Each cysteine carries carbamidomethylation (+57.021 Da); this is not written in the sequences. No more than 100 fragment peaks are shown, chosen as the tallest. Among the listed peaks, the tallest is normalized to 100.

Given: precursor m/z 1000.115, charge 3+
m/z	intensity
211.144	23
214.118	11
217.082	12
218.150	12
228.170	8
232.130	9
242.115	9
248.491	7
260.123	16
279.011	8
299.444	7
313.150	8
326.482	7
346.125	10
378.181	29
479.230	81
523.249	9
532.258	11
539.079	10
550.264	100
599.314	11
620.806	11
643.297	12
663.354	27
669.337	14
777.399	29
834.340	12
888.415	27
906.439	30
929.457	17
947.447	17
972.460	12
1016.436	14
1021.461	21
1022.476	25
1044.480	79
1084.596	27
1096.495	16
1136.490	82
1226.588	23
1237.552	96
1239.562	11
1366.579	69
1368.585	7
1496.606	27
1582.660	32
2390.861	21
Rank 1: TGTPLFSSHM(+15.99)LDLSEETDDENIATCAK
Match probability: 0.99
Calculated monoisotopic mass: 2997.3219 Da; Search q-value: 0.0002; Protein match: Fructose-bisphosphate aldolase (FBA1, Q9URB4); Location: 133-159; Order not shown by the fragments: T1-T3, P4-L13, S14-E15, A26-K27
Assignments: y2 = 218.150, y3 = 378.181, y4 = 479.230, y5 = 550.264, y6 = 663.354, y7 = 777.399, y8 = 906.439, y9 = 1021.461, y10 = 1136.490, y11 = 1237.552, y12 = 1366.579, y14 = 1582.660, b3 = 260.123, y5-H2O = 532.258, y8-H2O = 888.415, b3-H2O = 242.115, b6-H2O = 599.314, b12-H2O(2+) = 643.297, a3 = 232.130, internal PL = 211.144, internal SE = 217.082, internal SEE = 346.125, internal PLFSSH = 669.337

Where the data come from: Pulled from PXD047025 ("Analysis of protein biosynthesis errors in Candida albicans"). Sample: Candida albicans. The sample: strain: T0; genotype: wild type; material: cells; medium: YPD; time: exponential phase (OD 1.0-1.5). Enzymatic digestion was performed using trypsin. The measurements were made on Q Exactive.